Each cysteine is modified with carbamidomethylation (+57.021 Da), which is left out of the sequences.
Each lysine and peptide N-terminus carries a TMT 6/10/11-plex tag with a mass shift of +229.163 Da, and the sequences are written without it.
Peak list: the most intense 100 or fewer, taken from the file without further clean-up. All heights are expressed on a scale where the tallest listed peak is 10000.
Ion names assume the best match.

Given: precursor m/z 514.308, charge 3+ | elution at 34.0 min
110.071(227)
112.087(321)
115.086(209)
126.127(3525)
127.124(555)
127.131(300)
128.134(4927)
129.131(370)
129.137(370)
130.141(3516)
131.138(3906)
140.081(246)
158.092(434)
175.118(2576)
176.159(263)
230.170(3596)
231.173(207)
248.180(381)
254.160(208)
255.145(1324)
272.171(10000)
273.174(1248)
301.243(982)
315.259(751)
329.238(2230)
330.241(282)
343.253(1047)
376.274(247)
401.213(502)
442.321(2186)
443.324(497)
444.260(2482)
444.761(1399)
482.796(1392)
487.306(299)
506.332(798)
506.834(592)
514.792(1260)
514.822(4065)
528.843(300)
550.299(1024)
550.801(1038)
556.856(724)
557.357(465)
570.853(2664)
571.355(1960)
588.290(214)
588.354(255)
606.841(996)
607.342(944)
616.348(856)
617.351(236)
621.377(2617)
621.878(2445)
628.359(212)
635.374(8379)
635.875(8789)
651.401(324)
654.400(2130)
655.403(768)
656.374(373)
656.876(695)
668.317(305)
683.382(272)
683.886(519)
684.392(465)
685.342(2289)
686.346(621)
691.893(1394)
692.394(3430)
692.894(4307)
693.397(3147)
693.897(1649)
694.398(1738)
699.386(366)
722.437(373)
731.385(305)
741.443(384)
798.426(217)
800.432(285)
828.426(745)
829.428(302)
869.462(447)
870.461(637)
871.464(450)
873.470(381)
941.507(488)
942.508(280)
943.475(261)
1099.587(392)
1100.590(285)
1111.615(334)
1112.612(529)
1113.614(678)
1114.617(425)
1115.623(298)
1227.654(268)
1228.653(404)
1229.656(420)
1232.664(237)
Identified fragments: 175.118 is y(1) | 272.171 is y(2) | 401.213 is y(3) | 444.260 is y(5)++ | 1099.587 is y(7) | 550.299 is y(7)++ | 606.841 is y(8)++ | 329.238 is b(1) | 442.321 is b(2) | 654.400 is b(4) | 506.332 is b(5)++ | 570.853 is b(6)++ | 635.374 is b(7)++ | 158.092 is y(1)-NH3 | 254.160 is y(2)-H2O | 255.145 is y(2)-NH3 | 301.243 is a(1) | 487.306 is internal KE | 616.348 is internal KEE | 699.386 is internal PDKE | 828.426 is internal PDKEE | 112.087 is Imm-R-NH3 | 230.170 is cleaved tag | 126.127 is tag reporter | 127.124 is tag reporter | 127.131 is tag reporter | 128.134 is tag reporter | 129.131 is tag reporter | 129.137 is tag reporter | 130.141 is tag reporter | 131.138 is tag reporter | 231.173 is cleaved tag 13C | 273.174 is y(2) 13C | 330.241 is b(1) 13C | 443.324 is b(2) 13C | 444.761 is y(5)++ 13C | 506.834 is b(5)++ 13C | 550.801 is y(7)++ 13C | 571.355 is b(6)++ 13C | 607.342 is y(8)++ 13C | 617.351 is internal KEE 13C | 635.875 is b(7)++ 13C | 655.403 is b(4) 13C | 829.428 is internal PDKEE 13C | 1100.590 is y(7) 13C
First choice: VLPDKEEPR
Match confidence: high, 99%
Matched intensity: 63%
Bond coverage: 7 of 8
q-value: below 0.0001
Measured neutral mass: 1539.902 Da
Residues whose order the peaks leave open: P3-D4

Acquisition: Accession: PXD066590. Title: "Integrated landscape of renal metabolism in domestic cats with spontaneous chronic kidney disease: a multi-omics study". In terms of species, the sample is from Felis catus. The sample: material: kidney cortex. Protease used: trypsin. Acquired on Orbitrap Fusion Lumos.